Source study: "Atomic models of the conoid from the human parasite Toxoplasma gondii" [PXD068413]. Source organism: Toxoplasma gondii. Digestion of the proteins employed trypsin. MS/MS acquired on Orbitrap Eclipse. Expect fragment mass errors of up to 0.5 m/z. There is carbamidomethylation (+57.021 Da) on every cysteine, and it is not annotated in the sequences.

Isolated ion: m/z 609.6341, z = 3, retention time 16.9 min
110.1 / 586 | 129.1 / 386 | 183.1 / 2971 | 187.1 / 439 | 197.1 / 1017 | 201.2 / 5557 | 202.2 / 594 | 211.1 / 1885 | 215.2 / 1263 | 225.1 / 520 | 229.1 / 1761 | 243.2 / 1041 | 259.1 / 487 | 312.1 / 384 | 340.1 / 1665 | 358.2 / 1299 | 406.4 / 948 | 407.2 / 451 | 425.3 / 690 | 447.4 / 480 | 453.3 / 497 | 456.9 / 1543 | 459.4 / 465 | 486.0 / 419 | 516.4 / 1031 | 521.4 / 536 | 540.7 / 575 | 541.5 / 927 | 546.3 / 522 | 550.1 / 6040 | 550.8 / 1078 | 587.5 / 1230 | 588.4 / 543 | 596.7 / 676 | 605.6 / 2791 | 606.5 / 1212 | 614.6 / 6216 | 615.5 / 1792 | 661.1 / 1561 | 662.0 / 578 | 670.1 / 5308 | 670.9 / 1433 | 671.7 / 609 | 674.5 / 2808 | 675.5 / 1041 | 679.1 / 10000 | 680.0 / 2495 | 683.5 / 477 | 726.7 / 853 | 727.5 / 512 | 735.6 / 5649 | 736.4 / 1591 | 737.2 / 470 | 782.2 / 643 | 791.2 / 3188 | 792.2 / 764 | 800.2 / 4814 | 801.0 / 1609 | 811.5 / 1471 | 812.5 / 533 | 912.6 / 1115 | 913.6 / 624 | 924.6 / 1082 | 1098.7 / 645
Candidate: EVEIEEGETHSAGGVRK (high)
Precursor mass error: -0.1 ppm
Intensity explained: 69%
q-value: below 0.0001
Measured neutral mass: 1825.880 Da
Assignments:
y4: 459.4
y5: 516.4
y6: 587.5
y7: 674.5
y8: 811.5
y8^2: 406.4
y9: 912.6
y9^2: 456.9
y10^2: 521.4
y11: 1098.7
y11^2: 550.1
y12^2: 614.6
y13^2: 679.1
y14^2: 735.6
y15^2: 800.2
b2: 229.1
b3: 358.2
y1-H2O: 129.1
y12-H2O^2: 605.6
y13-H2O^2: 670.1
y14-H2O^2: 726.7
y15-H2O^2: 791.2
b2-H2O: 211.1
b3-H2O: 340.1
a2: 201.2
immonium H: 110.1
y6+i: 588.4
y7+i: 675.5
y8+i: 812.5
y9+i: 913.6